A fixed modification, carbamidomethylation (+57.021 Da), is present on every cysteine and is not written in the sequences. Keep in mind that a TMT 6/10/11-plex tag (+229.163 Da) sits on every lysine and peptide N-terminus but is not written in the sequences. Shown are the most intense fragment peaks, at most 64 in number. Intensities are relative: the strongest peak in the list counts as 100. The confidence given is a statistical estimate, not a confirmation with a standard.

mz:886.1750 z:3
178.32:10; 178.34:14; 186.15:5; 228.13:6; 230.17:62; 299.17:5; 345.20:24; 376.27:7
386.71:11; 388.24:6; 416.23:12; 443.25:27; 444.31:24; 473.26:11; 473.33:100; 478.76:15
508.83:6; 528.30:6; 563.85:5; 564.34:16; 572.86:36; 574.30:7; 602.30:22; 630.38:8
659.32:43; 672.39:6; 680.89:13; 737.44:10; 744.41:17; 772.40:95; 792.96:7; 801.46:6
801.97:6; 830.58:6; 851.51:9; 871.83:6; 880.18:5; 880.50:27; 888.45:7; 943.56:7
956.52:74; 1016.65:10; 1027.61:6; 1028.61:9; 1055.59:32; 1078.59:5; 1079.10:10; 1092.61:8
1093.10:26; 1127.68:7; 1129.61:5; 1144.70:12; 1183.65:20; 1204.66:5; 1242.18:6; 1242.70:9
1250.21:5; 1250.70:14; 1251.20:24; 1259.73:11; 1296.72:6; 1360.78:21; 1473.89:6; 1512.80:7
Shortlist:
* DAGEGLLAVQITDQEGKPK, probability 0.99
Formula: C108[13C]12H201N26[15N]3O37
Monoisotopic mass: 2655.5052 Da
Bond coverage: 17 of 18
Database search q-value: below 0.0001
Observed mass: 2655.503 Da
Peak annotations:
mz,ion
376.27,y1+
473.33,y2+
830.58,y3+
444.31,y4++
1016.65,y5+
508.83,y5++
1144.70,y6+
572.86,y6++
1259.73,y7+
630.38,y7++
1360.78,y8+
680.89,y8++
737.44,y9++
801.46,y10++
345.20,b1+
416.23,b2+
473.26,b3+
602.30,b4+
659.32,b5+
772.40,b6+
956.52,b8+
1055.59,b9+
1183.65,b10+
1296.72,b11+
1512.80,b13+
1092.61,b17++
1127.68,y6-NH3+
563.85,y6-H2O++
564.34,y6-NH3++
1242.70,y7-NH3+
792.96,y10-NH3++
388.24,a2+
574.30,a4+
744.41,a6+
880.50,p-NH3+++
228.13,int. VQ
299.17,int. AVQ
672.39,int. QEGK
230.17,whole tag

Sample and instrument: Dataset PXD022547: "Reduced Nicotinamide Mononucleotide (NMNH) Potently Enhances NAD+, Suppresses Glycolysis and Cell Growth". The material is from Homo sapiens. Digestion enzyme: trypsin. Spectra were recorded on Orbitrap Fusion Lumos using HCD fragmentation.